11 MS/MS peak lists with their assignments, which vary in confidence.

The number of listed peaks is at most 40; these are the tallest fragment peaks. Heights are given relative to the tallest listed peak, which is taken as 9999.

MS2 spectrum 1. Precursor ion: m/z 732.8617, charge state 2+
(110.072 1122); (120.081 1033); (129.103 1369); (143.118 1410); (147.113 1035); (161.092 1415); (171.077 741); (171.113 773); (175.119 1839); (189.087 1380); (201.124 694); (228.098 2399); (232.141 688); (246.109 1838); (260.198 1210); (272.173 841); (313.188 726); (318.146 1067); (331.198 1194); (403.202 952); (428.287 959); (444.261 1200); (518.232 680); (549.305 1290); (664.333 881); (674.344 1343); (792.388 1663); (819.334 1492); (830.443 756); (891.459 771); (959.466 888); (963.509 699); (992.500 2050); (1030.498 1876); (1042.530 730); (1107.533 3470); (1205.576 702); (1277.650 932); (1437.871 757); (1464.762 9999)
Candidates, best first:
- DDTAVLISGETSTR - 0.60
- LSAHGHELDDELK with an M+1 precursor - 0.10
Measured neutral mass: 1463.709 Da
What each peak is (top candidate):
y1: 175.119
y9: 963.509

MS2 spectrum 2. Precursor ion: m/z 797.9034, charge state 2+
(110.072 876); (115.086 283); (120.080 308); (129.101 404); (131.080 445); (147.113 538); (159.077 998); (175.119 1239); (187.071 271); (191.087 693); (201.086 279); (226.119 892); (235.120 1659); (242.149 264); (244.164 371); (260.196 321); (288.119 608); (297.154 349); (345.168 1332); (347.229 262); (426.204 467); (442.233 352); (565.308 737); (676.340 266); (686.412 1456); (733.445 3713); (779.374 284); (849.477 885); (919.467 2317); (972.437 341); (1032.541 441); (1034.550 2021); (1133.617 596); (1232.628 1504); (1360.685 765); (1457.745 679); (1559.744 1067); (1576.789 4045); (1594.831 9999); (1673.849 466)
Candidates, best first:
- HPQAELPAADAFTAR - 0.99
PTMs: none
Protein's organism: Streptomyces rimosus
Measured neutral mass: 1593.792 Da
Residues whose order the peaks leave open: A4-E5, P7-D10, A11-A14
What each peak is:
H immonium: 110.072
F immonium: 120.080
y1: 175.119
b2: 235.120
int PQA: 297.154
b3-H2O: 345.168
int QAEL: 442.233
y5: 565.308
b6: 676.340
y9: 919.467
y10: 1032.541
y12: 1232.628
y13: 1360.685
y14: 1457.745

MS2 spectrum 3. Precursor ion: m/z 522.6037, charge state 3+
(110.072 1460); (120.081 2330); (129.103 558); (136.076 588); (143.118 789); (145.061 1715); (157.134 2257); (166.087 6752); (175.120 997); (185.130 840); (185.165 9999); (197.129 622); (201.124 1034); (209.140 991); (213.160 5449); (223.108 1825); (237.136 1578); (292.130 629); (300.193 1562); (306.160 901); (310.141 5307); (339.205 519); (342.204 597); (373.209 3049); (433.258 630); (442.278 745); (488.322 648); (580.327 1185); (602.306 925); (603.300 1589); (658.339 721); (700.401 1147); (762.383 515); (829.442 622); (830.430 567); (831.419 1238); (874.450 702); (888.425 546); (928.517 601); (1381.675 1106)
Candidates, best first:
- ALGSGDHVEPDLSIR - 0.90
PTMs: none
Protein's organism: Streptomyces rimosus
Measured neutral mass: 1564.789 Da
Residues whose order the peaks leave open: A1-L2, G3-H7, P10-D11, L12-I14
What each peak is:
H immonium: 110.072
a2: 157.134
y1: 175.120
b2: 185.130
y4: 488.322
y6: 700.401
y7: 829.442
y8: 928.517
y13: 1381.675

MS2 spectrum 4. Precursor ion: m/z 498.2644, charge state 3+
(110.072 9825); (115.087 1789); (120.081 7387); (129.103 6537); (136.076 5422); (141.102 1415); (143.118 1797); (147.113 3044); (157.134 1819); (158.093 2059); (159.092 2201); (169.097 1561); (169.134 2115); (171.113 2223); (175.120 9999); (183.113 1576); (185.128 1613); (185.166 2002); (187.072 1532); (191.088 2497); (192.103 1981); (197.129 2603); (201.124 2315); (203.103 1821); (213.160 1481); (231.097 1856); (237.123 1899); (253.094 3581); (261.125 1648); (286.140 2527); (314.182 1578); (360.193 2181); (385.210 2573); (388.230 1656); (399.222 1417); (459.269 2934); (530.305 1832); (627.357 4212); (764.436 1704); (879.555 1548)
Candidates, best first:
- YTPYVIEPAAGVGR - 0.90
PTMs: none
Protein's organism: Streptomyces rimosus
Measured neutral mass: 1491.771 Da
Residues whose order the peaks leave open: Y1-E7, G11-G13
What each peak is:
Y immonium: 136.076
y1-NH3: 158.093
y1: 175.120
a2: 237.123
y7++: 314.182
int PYV: 360.193
y4: 388.230
y5: 459.269
y6: 530.305
y7: 627.357

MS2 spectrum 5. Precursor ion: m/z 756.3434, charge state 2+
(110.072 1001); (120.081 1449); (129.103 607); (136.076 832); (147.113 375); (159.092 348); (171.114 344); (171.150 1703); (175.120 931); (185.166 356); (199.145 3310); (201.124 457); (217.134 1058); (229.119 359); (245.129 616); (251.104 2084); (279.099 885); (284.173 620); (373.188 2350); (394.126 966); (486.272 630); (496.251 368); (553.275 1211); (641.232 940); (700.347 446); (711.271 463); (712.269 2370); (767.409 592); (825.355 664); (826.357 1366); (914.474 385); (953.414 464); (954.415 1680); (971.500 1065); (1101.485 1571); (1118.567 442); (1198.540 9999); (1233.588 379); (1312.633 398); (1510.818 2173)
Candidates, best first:
- DYDFGFTIGPDHK - 0.99
PTMs: none
Protein's organism: Streptomyces rimosus
Measured neutral mass: 1510.672 Da
Residues whose order the peaks leave open: D1-Y2, T7-I8, P10-D11
What each peak is:
H immonium: 110.072
F immonium: 120.081
y1-H2O: 129.103
Y immonium: 136.076
y1: 147.113
a2: 251.104
b2: 279.099
y2: 284.173
b3: 394.126
y4: 496.251
y5: 553.275
y7: 767.409
y8: 914.474
y9: 971.500
y10: 1118.567
y11: 1233.588

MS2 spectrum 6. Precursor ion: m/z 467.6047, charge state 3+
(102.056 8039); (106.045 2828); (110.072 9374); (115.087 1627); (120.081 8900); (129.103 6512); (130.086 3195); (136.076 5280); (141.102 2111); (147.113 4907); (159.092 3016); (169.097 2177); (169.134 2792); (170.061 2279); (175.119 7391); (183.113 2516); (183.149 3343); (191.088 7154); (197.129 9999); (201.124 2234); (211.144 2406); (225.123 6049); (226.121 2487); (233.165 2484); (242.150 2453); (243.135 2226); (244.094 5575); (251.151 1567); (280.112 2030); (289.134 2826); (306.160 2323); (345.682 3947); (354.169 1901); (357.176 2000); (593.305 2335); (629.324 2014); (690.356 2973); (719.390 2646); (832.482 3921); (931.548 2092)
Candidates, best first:
- LDGALVLDKDITK - 0.90
PTMs: none
Protein's organism: Streptomyces rimosus
Measured neutral mass: 1399.792 Da
Residues whose order the peaks leave open: L1-A4, D8-T12
What each peak is:
y1-H2O: 129.103
y1-NH3: 130.086
y1: 147.113
a2: 201.124
b4: 357.176
y6: 719.390
y7: 832.482
y8: 931.548

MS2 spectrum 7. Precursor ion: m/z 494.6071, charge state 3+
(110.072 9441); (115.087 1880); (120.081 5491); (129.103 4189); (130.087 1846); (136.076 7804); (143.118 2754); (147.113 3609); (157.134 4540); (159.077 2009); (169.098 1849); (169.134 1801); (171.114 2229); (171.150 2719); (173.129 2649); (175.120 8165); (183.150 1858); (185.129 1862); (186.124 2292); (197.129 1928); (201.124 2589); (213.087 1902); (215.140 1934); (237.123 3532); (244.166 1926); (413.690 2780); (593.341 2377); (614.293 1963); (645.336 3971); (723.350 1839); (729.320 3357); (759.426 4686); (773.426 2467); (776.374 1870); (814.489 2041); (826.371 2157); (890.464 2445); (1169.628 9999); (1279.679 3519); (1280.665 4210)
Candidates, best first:
- AIQPEEGLEAIRR - 0.90
PTMs: none
Protein's organism: Streptomyces rimosus
Measured neutral mass: 1480.799 Da
Residues whose order the peaks leave open: A1-I2, P4-E6, G7-R12
What each peak is:
a2: 157.134
y1: 175.120
b2: 185.129
b12-H2O++: 645.336
y7: 814.489
y10: 1169.628
y11-H2O: 1279.679
y11-NH3: 1280.665

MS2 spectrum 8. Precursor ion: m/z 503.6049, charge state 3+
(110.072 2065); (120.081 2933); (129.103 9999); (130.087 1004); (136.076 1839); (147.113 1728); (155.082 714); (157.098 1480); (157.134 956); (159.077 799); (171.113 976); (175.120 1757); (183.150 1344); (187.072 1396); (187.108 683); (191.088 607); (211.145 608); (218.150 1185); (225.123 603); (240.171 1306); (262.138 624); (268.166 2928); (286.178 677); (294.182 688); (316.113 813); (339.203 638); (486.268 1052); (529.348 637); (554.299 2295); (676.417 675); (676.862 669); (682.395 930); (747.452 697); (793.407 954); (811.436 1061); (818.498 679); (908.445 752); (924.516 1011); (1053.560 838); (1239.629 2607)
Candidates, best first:
- GVLGEELEKPYFK - 0.99
PTMs: none
Protein's organism: Streptomyces rimosus
Measured neutral mass: 1507.793 Da
Residues whose order the peaks leave open: G1-V2, G4-E5, P10-Y11
What each peak is:
F immonium: 120.081
a2: 129.103
y1-NH3: 130.087
Y immonium: 136.076
y1: 147.113
b2: 157.098
int GE-CO: 159.077
int LG: 171.113
int GE: 187.072
y2: 294.182
int GEE: 316.113
y4: 554.299
y11++: 676.862
y5: 682.395
y6: 811.436
y7: 924.516
y8: 1053.560
y10: 1239.629

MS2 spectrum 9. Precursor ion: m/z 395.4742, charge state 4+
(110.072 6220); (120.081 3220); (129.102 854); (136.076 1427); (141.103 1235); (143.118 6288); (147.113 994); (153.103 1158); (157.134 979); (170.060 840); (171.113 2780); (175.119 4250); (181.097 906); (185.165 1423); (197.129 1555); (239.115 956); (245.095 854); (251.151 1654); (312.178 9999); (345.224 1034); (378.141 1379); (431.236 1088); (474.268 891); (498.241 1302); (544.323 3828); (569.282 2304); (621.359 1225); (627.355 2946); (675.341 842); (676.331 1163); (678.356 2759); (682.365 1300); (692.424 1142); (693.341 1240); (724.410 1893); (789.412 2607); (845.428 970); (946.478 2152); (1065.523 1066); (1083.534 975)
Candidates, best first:
- VAVLLHTYLAADHR - 0.99
PTMs: none
Protein's organism: Streptomyces rimosus
Measured neutral mass: 1577.868 Da
Residues whose order the peaks leave open: V1-A2, V3-L5, A11-D12
What each peak is:
H immonium: 110.072
Y immonium: 136.076
a2: 143.118
b2-H2O: 153.103
b2: 171.113
y1: 175.119
int HT: 239.115
int LH: 251.151
y2: 312.178
y4: 498.241
y5: 569.282
y6: 682.365
y7: 845.428
y8: 946.478
y9-H2O: 1065.523
y9: 1083.534

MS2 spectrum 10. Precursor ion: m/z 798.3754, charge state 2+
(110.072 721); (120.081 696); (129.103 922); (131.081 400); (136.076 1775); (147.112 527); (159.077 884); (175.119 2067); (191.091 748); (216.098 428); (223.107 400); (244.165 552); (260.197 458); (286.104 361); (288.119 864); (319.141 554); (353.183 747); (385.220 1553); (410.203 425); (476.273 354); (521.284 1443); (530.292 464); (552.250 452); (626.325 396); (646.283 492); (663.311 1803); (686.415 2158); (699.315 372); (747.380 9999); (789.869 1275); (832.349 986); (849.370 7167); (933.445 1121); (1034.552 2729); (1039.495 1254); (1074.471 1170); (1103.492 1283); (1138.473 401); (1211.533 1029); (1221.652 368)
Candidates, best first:
- RLDYDADPEGFAAR - 0.90
PTMs: none
Protein's organism: Streptomyces rimosus
Measured neutral mass: 1594.736 Da
Residues whose order the peaks leave open: R1-D3, Y4-D5, A6-D7, P8-E9, G10-A13
What each peak is:
F immonium: 120.081
Y immonium: 136.076
y1: 175.119
b3: 385.220
y5: 521.284
b5-NH3: 646.283
b5: 663.311
y7: 747.380
parent-NH3++: 789.869
b7-NH3: 832.349
b7: 849.370
y9: 933.445
y11: 1211.533

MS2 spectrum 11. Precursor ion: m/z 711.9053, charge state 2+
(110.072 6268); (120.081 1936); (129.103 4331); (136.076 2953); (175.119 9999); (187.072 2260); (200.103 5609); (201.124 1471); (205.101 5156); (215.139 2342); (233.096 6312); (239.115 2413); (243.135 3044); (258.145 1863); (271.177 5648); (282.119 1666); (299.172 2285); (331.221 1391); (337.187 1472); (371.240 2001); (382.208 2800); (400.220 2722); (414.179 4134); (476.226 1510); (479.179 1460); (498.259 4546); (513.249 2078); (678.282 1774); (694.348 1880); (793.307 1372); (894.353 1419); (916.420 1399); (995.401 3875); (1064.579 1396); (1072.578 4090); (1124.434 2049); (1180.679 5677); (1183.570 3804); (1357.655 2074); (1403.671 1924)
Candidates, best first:
- IEVGPLSRPEAVR - 0.60
Measured neutral mass: 1421.796 Da
What each peak is:
y1: 175.119
a2: 215.139
b2: 243.135
y10-NH3: 1064.579
y11: 1180.679

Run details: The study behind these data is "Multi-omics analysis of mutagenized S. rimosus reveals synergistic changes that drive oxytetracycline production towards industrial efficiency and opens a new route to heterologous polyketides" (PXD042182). Species sampled: Streptomyces rimosus subsp. rimosus. The protease used was trypsin. The instrument was Q Exactive HF. Fragment m/z values are singly charged equivalents where a charge could be assigned, and as recorded otherwise.